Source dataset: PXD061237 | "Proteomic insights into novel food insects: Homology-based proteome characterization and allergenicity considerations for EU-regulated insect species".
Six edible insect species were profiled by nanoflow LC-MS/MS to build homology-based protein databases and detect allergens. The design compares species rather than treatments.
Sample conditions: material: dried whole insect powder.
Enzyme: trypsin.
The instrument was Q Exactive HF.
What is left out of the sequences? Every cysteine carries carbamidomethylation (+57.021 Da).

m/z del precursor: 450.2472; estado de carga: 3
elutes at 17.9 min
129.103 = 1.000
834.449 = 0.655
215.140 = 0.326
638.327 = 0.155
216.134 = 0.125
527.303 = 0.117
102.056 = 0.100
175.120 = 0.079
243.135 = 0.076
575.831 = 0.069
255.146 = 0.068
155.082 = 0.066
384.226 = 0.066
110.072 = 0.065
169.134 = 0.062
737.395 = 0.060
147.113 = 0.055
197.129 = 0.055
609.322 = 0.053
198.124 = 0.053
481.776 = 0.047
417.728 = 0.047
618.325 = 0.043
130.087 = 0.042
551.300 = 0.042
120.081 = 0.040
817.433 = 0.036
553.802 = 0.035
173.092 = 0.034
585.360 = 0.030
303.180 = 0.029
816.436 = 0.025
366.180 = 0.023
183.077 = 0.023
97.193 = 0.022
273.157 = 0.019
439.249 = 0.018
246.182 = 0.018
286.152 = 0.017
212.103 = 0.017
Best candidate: LEGSKPVSTFQR (0.99)
Theoretical neutral mass: 1347.7147 Da
Precursor mass error: +3.8 ppm
Specificity: one end was not made by the enzyme
Marked peaks: 175.12 y1; 303.18 y2; 551.30 y4; 638.33 y5; 737.40 y6; 834.45 y7; 417.73 y7 2+; 481.78 y8 2+; 553.80 y10 2+; 618.33 y11 2+; 243.14 b2; 286.15 y2-NH3; 816.44 y7-H2O; 609.32 y11-H2O 2+; 215.14 a2; 169.13 int PV-CO; 197.13 int PV; 198.12 int SK-H2O; 216.13 int SK; 255.15 int GSK-H2O; 273.16 int GSK; 102.06 immonium E; 120.08 immonium F